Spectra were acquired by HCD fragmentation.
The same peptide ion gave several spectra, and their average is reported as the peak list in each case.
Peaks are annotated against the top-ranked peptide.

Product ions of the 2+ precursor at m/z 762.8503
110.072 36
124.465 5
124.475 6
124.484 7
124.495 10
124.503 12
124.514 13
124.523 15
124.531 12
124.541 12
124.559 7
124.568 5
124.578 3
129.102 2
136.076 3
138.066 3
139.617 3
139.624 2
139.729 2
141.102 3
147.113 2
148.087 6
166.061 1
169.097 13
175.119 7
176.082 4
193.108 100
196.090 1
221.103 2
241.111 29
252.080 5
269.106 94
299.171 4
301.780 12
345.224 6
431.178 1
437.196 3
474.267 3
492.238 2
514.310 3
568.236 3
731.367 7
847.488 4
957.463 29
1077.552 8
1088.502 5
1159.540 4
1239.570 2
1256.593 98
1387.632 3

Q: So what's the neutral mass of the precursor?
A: Subtract 1.00728 from the m/z and multiply the result by 2: 1523.686 Da.

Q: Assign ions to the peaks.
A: y1 = 175.119, y3 = 345.224, y4 = 474.267, y7 = 731.367, y9 = 957.463, y10 = 1088.502, y11 = 1159.540, y12 = 1256.593, y13 = 1387.632, b2 = 269.106, b4 = 437.196, b5 = 568.236, y12-NH3 = 1239.570, a2 = 241.111, int(PA-CO) = 141.102, int(PA) = 169.097, int(MPAM) = 431.178, imm. H = 110.072

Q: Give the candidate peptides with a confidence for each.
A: HMPAMPEGAEEGIR (99%)

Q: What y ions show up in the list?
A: y1, y3, y4, y7, y9, y10, y11, y12 and y13.

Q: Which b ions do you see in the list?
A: b2, b4 and b5.